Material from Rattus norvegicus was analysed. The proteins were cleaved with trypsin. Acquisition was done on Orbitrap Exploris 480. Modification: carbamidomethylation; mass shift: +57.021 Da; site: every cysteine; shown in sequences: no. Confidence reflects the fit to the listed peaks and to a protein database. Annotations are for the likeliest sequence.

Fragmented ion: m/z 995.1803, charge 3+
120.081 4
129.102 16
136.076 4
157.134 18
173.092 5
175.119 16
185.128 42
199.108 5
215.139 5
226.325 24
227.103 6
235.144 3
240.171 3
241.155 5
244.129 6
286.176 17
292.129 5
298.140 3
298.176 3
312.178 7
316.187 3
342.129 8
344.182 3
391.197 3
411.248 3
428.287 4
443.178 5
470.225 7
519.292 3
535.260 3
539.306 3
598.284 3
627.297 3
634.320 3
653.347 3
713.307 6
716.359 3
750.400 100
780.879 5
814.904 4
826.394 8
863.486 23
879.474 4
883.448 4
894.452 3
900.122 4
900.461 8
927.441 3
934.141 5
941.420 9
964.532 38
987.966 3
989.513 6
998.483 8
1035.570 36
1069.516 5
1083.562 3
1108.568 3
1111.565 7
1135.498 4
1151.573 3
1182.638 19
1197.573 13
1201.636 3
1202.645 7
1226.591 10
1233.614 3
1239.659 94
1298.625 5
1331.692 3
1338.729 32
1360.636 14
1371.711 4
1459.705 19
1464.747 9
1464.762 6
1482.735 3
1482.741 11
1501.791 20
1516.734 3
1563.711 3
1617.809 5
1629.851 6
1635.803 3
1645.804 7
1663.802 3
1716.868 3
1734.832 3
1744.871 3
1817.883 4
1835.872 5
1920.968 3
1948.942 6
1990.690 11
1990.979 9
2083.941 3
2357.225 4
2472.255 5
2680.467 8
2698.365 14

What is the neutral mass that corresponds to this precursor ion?
M = (m/z − 1.00728) × 3 = 2982.519 Da.

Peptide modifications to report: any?
No, nothing to report.

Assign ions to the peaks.
175.119 [y1], 312.178 [y2], 411.248 [y3], 539.306 [y4], 653.347 [y5], 750.400 [y6], 863.486 [y7], 964.532 [y8], 1035.570 [y9], 1182.638 [y10], 1239.659 [y11], 1338.729 [y12], 1501.791 [y13], 1629.851 [y14], 879.474 [y15²⁺], 2357.225 [y20], 2472.255 [y21], 2698.365 [y23], 900.122 [y23³⁺], 185.128 [b2], 286.176 [b3], 627.297 [b6], 883.448 [b8], 998.483 [b9], 1111.565 [b10], 1226.591 [b11], 1482.741 [b13], 1645.804 [b14], 1744.871 [b15], 1108.568 [b20-H2O²⁺], 157.134 [a2], 1083.562 [a10], 1617.809 [a14], 989.513 [prec-NH3³⁺], 173.092 [int AT], 199.108 [int TP], 215.139 [int TL], 227.103 [int PE], 244.129 [int DK], 292.129 [int QY], 342.129 [int PED], 391.197 [int QYV], 443.178 [int TPED], 470.225 [int PEDK], 519.292 [int KQYV], 598.284 [int PEDKQ], 713.307 [int PEDKQD], 120.081 [imm. F], 136.076 [imm. Y], 900.461 [y23³⁺ isotope]

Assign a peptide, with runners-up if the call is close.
{"LATPEDKQDIDKQYVGFATLPNQVHR": "99%"}